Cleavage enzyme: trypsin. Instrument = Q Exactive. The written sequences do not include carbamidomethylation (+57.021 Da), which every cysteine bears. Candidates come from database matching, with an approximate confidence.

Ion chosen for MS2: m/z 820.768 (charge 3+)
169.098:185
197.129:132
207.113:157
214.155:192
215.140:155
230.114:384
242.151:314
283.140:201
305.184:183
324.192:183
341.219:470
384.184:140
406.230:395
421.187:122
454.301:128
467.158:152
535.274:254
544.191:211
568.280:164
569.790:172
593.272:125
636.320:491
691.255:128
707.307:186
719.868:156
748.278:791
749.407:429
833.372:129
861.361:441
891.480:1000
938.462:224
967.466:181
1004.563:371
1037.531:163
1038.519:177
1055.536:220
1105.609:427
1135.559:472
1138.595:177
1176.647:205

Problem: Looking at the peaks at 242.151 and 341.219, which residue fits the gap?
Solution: The step is 99.068; valine (V) has residue mass 99.068 and matches it.

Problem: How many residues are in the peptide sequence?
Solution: The peptide is 24 residues long.

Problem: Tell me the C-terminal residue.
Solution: K (lysine).

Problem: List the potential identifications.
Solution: QLVLGNDESVTQATLAALTETGTK (secure, 99%)

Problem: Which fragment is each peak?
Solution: 891.480 [y9+]; 636.320 [y6+]; 341.219 [b3+]; 749.407 [y7+]; 1105.609 [y11+]; 406.230 [y4+]; 230.114 [int(TQ)]; 1004.563 [y10+]; 242.151 [b2+]; 535.274 [y5+]; 938.462 [b9-H2O+]; 1055.536 [b10+]; 1176.647 [y12+]; 214.155 [a2+]; 305.184 [y3+]; 324.192 [b3-NH3+]; 1038.519 [b10-NH3+]; 1037.531 [b10-H2O+]; 215.140 [int(TL)]; 197.129 [int(TL-H2O)]; 454.301 [b4+]

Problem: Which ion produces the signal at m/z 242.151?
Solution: The peak at m/z 242.151 comes from b2+, that is, the first 2 residues (QL), charge 1+.

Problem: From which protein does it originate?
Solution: Uncharacterized protein (MXAN_1120, Q1DD93), residues 393 to 416.

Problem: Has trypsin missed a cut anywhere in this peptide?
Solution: Missed cleavages: none.

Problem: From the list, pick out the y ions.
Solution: y3, y4, y5, y6, y7, y9, y10, y11 and y12.